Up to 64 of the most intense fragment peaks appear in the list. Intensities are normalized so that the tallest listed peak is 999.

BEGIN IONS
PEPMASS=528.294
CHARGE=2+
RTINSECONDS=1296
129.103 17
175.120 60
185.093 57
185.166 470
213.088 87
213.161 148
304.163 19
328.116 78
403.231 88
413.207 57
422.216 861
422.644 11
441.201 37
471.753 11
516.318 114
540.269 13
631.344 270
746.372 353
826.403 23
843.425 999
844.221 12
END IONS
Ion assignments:
y(1) +R	175.120
y(2) +E	304.163
y(3) +V	403.231
y(4) +I	516.318
y(5) +D	631.344
y(6) +D	746.372
y(7) +P	843.425
y(7)++	422.216
y(8)++ +V	471.753
b(2) +IV	213.161
b(5) +PDD	540.269
y(7)-NH3	826.403
y(7)-H2O++	413.207
a(2)	185.166
internal-PD-CO	185.093
internal-PD	213.088
internal-PDD	328.116
internal-PDDI	441.201
First choice: IVPDDIVER 0.99
Mods: none; Elemental formula: C46H78N12O16; Source protein: Methylenetetrahydrofolate reductase (SAMN02745219_00964, A0A1M6DLP4); Neutral mass: 1054.573 Da; Residues whose order the peaks leave open: none

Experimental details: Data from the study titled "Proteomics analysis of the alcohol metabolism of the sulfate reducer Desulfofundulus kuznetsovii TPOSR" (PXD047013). The sample is from Desulfofundulus sp. TPOSR. The protein sample was treated with trypsin for digestion. These are HCD spectra acquired on Orbitrap Exploris 480.